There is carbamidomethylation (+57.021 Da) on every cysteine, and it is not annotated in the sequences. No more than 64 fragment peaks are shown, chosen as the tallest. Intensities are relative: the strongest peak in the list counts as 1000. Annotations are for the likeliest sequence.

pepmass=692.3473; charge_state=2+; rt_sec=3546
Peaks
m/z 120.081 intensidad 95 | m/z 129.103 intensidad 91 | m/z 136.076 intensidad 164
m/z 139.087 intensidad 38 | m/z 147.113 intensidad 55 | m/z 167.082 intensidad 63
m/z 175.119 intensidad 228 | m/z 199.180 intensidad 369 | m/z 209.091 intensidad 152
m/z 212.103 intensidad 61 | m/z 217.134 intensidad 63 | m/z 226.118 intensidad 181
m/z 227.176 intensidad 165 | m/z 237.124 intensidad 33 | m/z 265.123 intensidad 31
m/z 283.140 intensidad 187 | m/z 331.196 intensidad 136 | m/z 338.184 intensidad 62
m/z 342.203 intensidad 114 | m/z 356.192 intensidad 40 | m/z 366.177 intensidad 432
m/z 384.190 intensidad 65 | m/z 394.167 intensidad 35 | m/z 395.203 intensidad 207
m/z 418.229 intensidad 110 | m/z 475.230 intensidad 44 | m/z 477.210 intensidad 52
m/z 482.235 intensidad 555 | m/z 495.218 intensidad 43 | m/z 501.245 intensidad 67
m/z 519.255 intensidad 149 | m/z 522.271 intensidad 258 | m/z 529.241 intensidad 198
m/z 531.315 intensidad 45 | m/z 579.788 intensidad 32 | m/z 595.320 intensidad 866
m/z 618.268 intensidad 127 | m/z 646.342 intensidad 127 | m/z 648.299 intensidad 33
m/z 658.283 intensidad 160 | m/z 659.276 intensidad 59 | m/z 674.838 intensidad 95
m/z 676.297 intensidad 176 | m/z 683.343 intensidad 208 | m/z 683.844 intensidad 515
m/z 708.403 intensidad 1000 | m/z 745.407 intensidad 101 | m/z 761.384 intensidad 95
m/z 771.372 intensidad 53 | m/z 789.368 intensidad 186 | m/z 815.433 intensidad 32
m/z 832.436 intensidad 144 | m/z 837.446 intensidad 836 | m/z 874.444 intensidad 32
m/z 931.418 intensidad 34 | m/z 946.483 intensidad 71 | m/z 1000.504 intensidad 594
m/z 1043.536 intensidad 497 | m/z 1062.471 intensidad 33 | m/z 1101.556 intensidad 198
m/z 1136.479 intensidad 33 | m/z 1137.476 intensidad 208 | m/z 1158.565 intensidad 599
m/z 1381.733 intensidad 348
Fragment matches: 175.119: y1 +R; 338.184: y2 +Y; 395.203: y3 +G; 482.235: y4 +S; 595.320: y5 +I; 708.403: y6 +I; 837.446: y7 +E; 1000.504: y8 +Y; 1101.556: y9 +T; 1158.565: y10 +G; 579.788: y10(2+); 226.118: b2 +KN[Ammonia-loss]; 283.140: b3 +G; 384.190: b4 +T; 676.297: b6 +YE; 789.368: b7 +I; 209.091: b2-NH3; 366.177: b4-H2O; 529.241: b5-H2O; 658.283: b6-H2O; 771.372: b7-H2O; 356.192: a4; 648.299: a6; 761.384: a7; 683.343: precursor-H2O(2+); 199.180: int. II-CO; 227.176: int. II; 136.076: immonium Y
Best hit: KN[Ammonia-loss]GTYEIISGYR (30%)
Observed mass: 1382.680 Da

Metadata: The sample was obtained from Drosophila melanogaster. Proteolysis: trypsin. The mass spectrometer was Q Exactive.